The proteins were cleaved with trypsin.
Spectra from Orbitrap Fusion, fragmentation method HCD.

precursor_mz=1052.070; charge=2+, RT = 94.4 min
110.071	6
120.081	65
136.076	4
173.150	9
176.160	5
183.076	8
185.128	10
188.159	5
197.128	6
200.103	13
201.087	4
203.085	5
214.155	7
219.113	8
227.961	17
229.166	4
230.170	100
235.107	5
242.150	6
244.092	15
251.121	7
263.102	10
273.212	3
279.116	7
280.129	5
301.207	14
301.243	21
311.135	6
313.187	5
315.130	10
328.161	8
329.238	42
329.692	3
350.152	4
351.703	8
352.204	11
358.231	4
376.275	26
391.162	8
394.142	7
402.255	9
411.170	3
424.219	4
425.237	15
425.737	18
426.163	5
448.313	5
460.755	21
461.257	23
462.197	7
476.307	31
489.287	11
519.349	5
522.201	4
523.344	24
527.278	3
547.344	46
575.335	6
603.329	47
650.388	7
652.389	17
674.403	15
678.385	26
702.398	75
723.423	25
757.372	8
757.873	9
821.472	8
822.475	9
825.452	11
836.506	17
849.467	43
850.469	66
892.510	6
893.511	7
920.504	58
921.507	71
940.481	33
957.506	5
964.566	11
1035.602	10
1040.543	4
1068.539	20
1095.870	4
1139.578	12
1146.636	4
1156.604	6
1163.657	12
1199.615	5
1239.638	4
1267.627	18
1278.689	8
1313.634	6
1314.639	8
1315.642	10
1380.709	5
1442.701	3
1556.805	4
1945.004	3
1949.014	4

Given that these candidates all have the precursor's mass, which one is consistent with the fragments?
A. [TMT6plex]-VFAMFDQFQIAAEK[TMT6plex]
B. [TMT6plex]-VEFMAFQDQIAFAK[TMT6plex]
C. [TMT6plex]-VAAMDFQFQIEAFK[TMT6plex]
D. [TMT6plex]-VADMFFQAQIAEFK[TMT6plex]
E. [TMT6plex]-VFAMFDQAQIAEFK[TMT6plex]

Final answer: E, [TMT6plex]-VFAMFDQAQIAEFK[TMT6plex]. The counts of b and y ions that match are 12 for A, 3 for B, 9 for C, 14 for D and 20 for E.

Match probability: 0.99
Fragment annotation: 120.081 (immonium F) | 230.170 (cleaved tag) | 301.243 (a1) | 313.187 (internal AQI) | 315.130 (internal DQA) | 328.161 (internal QAQ) | 329.238 (b1) | 350.152 (internal FAM) | 376.275 (y1) | 391.162 (internal FDQ) | 394.142 (internal MFD) | 448.313 (a2) | 462.197 (internal FDQA) | 476.307 (b2) | 519.349 (a3) | 522.201 (internal MFDQ) | 523.344 (y2) | 547.344 (b3) | 650.388 (a4) | 652.389 (y3) | 678.385 (b4) | 723.423 (y4) | 825.452 (b5) | 836.506 (y5) | 940.481 (b6) | 964.566 (y6) | 1035.602 (y7) | 1040.543 (a7) | 1068.539 (b7) | 1139.578 (b8) | 1146.636 (y8-17) | 1163.657 (y8) | 1239.638 (a9) | 1267.627 (b9) | 1278.689 (y9) | 1380.709 (b10) | 1556.805 (y11)